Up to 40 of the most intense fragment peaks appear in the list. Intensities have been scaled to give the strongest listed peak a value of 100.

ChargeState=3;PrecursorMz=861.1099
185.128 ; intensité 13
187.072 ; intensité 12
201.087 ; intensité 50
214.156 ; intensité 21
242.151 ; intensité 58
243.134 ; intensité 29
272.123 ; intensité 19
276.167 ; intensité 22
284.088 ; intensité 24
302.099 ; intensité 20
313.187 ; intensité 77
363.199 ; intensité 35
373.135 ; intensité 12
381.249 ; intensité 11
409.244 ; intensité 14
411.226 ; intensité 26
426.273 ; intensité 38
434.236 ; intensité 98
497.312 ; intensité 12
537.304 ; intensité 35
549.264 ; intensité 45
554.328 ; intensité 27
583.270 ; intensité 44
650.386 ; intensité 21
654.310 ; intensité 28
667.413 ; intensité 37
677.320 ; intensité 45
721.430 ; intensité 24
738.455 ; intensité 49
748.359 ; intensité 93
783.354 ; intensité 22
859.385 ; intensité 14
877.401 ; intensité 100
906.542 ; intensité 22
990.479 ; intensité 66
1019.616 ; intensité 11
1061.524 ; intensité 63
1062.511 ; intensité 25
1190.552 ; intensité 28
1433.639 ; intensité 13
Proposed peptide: QLALQIAPAIEGDAEALEAQDASTR (almost certain, 99%)
Calculated mass: 2580.3031 Da
Precursor error: +1.8 ppm
Matched intensity: 93%
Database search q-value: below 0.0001
Measured neutral mass: 2580.308 Da
Annotated peaks: y2 276.167; y3 363.199; y4 434.236; y5 549.264; y6 677.320; y7 748.359; y8 877.401; y9 990.479; y10 1061.524; y11 1190.552; y14 1433.639; b2 242.151; b3 313.187; b4 426.273; b5 554.328; b6 667.413; b7 738.455; b9 906.542; b10 1019.616; y8-H2O 859.385; b4-NH3 409.244; b5-NH3 537.304; b6-NH3 650.386; b7-NH3 721.430; a2 214.156; internal LA 185.128; internal EG 187.072; internal AE 201.087; internal IE 243.134; internal AEA 272.123; internal EGD-H2O 284.088; internal EGD 302.099; internal EGDA 373.135; internal PAIE 411.226; internal PAIEGD 583.270

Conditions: The analysed material came from Microbacterium sp. LEw-1055. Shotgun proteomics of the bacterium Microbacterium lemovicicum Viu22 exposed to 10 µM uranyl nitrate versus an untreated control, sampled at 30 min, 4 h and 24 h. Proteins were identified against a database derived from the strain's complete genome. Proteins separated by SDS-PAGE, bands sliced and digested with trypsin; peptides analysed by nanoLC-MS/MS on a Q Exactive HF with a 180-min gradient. Sample conditions: strain: Viu22. For digestion, trypsin was used. The instrument used was Q Exactive HF.